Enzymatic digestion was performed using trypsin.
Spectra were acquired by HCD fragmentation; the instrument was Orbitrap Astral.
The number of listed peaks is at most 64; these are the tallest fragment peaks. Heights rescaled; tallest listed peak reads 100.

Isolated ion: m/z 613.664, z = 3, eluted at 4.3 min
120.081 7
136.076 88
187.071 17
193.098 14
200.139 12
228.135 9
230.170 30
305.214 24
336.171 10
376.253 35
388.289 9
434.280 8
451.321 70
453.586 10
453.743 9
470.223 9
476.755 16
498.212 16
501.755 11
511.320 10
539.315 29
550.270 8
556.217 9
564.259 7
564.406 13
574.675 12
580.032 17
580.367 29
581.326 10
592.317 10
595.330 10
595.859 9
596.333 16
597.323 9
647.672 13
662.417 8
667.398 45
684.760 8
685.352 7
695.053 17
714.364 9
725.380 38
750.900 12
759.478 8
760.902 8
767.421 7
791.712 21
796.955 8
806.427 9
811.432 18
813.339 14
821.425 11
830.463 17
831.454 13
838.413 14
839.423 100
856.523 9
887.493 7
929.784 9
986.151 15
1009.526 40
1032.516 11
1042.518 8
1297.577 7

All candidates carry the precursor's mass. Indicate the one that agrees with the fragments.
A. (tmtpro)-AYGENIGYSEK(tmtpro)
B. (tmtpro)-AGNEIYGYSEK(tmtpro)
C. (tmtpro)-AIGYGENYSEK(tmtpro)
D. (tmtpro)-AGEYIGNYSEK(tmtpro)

A, (tmtpro)-AYGENIGYSEK(tmtpro).

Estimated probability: 99%
Identified fragments: 451.321 (y1), 580.367 (y2), 667.398 (y3), 830.463 (y4), 887.493 (y5), 376.253 (b1), 539.315 (b2), 596.333 (b3), 725.380 (b4), 839.423 (b5), 1009.526 (b7), 821.425 (b5-18), 511.320 (a2), 811.432 (a5), 187.071 (GE internal), 200.139 (NI-28 internal), 228.135 (NI internal), 136.076 (imm Y), 305.214 (whole tag)